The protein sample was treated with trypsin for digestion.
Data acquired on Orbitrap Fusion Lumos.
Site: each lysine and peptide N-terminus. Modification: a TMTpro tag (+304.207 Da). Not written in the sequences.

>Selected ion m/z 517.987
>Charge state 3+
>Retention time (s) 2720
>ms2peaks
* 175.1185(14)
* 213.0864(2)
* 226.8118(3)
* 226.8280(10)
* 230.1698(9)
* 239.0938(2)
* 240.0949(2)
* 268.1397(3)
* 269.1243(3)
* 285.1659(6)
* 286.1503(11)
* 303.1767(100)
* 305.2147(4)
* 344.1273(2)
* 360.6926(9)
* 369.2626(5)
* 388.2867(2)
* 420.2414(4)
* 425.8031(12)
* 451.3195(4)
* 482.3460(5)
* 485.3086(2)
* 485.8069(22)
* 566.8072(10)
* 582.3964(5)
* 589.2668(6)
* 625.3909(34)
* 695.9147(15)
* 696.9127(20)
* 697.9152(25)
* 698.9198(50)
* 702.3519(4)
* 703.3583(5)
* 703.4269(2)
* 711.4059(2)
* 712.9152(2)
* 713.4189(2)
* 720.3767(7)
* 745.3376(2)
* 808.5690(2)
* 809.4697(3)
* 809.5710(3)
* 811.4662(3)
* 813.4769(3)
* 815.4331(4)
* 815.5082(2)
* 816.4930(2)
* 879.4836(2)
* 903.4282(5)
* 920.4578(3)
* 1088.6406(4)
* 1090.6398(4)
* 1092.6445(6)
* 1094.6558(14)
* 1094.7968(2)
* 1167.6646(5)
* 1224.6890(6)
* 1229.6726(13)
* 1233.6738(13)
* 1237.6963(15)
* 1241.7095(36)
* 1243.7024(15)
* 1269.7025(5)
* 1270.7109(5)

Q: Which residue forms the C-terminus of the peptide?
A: It is arginine (R).

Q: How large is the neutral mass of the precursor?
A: 1550.939 Da, obtained as 3 × (m/z − 1.00728).

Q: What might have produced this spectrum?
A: KLLGNDQR - 0.95

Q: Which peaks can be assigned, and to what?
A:
mz,ion
175.1185,y1
285.1659,y2-H2O
286.1503,y2-NH3
303.1767,y2
305.2147,tag ion
369.2626,b1++
425.8031,b2++
482.3460,b3++
589.2668,y5
625.3909,b6++
702.3519,y6
815.4331,y7

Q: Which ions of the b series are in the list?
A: b1, b2, b3 and b6.

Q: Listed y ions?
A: y1, y2, y5, y6 and y7.

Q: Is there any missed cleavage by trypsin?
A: The enzyme failed to cut after K1, giving a count of 1.

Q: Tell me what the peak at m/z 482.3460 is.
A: The ion b3++ gives the peak at m/z 482.3460; it corresponds to the first 3 residues (KLL), charge 2+.